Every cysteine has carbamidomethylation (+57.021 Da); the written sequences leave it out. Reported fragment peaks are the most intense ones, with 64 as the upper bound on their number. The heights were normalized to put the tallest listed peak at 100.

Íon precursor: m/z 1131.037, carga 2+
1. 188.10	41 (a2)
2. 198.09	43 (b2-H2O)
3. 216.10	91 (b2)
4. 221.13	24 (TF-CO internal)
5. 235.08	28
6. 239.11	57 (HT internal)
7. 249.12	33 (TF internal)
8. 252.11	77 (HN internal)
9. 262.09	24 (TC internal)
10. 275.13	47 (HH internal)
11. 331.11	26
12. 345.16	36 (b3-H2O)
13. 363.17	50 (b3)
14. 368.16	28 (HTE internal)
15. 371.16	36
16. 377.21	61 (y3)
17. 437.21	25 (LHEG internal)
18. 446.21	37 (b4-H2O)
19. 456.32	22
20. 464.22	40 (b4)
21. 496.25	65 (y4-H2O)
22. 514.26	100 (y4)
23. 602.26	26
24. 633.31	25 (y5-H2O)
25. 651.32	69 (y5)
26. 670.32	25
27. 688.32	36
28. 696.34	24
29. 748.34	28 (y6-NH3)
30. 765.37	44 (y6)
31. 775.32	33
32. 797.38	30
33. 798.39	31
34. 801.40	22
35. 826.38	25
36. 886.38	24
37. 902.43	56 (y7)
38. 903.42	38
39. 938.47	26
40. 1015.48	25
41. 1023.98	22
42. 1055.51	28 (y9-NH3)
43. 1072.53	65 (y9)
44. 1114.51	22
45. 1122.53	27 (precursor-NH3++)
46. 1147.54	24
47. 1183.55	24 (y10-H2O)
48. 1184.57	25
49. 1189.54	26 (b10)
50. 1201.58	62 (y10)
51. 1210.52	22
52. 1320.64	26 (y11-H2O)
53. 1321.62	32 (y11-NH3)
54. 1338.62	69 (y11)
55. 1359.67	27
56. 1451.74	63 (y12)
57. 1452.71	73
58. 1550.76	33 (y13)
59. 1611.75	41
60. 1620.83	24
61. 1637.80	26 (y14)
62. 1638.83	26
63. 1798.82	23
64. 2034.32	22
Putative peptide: NTFTCSVLHEGLHNHHTEK - almost certain, 99%
Share of listed intensity explained: 66%; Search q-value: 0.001; Measured neutral mass: 2260.059 Da; Order taken from the database: N1-T2, G11-L12, T17-K19

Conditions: The peptides come from proteins digested with trypsin. Recorded with HCD fragmentation (instrument: Q Exactive).